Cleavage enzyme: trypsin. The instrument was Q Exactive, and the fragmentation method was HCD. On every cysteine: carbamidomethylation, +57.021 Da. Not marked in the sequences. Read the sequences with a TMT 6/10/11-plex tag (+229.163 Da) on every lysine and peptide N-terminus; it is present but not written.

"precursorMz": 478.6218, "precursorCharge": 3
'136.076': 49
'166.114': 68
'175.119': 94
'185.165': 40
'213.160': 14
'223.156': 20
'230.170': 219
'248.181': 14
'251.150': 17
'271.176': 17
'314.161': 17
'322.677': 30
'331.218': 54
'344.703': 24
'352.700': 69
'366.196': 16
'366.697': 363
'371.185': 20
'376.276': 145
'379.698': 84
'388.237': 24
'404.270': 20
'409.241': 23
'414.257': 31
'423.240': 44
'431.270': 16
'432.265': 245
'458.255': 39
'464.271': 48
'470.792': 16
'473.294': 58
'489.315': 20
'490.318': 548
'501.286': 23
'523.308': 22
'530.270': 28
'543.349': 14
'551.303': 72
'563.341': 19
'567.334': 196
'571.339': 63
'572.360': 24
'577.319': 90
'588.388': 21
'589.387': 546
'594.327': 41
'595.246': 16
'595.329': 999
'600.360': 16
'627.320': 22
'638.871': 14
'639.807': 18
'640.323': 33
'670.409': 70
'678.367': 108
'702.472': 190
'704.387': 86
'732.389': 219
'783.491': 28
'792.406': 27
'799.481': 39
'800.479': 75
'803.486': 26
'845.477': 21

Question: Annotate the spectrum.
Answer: [(376.276, "y1"), (490.318, "y2"), (589.387, "y3"), (702.472, "y4"), (331.218, "b1"), (432.265, "b2"), (595.329, "b3"), (732.389, "b4"), (366.697, "b4^2"), (845.477, "b5"), (423.240, "b5^2"), (473.294, "y2-17"), (572.360, "y3-17"), (414.257, "b2-18"), (577.319, "b3-18"), (404.270, "a2"), (567.334, "a3"), (185.165, "LV-28 internal"), (213.160, "LV internal"), (223.156, "HL-28 internal"), (251.150, "HL internal"), (136.076, "Y immonium"), (230.170, "intact tag")]

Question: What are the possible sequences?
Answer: TTYHLVNK (0.99)

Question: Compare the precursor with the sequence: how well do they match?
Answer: We calculate m/z 478.6221, so the error is -0.6 ppm.

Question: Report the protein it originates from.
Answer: Glycerate dehydrogenase HPR, peroxisomal (HPR, Q9C9W5), residues 249 to 256 (shared; other genes: 2).

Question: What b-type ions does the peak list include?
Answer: b1, b2, b3, b4 and b5.

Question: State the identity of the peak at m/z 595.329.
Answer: m/z 595.329 is labelled b3, which refers to the first 3 residues (TTY), charge 1+.